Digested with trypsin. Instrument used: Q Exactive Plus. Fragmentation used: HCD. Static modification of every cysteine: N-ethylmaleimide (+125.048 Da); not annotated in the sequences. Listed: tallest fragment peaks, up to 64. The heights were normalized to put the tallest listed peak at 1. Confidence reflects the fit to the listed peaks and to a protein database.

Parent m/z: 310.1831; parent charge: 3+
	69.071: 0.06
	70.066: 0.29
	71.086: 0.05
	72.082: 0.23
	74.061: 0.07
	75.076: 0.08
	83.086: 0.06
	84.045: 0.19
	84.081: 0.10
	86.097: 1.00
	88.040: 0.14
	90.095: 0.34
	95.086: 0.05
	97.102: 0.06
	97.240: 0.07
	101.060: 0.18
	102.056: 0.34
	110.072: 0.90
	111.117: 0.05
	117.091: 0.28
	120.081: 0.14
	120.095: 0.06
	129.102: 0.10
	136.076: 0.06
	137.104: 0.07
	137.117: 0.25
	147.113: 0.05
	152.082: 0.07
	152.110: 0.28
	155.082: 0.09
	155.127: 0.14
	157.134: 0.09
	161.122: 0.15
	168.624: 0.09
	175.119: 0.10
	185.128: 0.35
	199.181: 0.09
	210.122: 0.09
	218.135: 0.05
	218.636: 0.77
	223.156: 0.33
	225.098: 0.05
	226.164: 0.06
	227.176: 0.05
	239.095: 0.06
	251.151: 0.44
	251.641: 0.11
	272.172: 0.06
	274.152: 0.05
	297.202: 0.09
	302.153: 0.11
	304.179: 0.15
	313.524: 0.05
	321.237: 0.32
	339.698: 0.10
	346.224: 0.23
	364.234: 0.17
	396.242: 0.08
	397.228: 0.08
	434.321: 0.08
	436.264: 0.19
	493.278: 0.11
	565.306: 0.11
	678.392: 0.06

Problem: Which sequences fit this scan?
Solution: HILEDK(+8.01)R(+10.01) (99%)

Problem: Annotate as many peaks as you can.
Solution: {"immonium E-18": 84.045, "immonium L/I": 86.097, "immonium D": 88.040, "immonium E": 102.056, "immonium H": 110.072, "y2^2": 161.122, "y1": 185.128, "int. IL-28": 199.181, "y3-17^2": 210.122, "y3^2": 218.636, "a2": 223.156, "int. IL": 227.176, "b2": 251.151, "y4-18^2": 274.152, "prec-18^3": 304.179, "y2": 321.237, "y5^2": 339.698, "b3-18": 346.224, "b3": 364.234, "y6^2": 396.242, "y3": 436.264, "b4": 493.278, "y4": 565.306, "y5": 678.392}

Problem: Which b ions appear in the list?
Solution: b2, b3 and b4.

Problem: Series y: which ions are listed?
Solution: y1, y2, y3, y4, y5 and y6.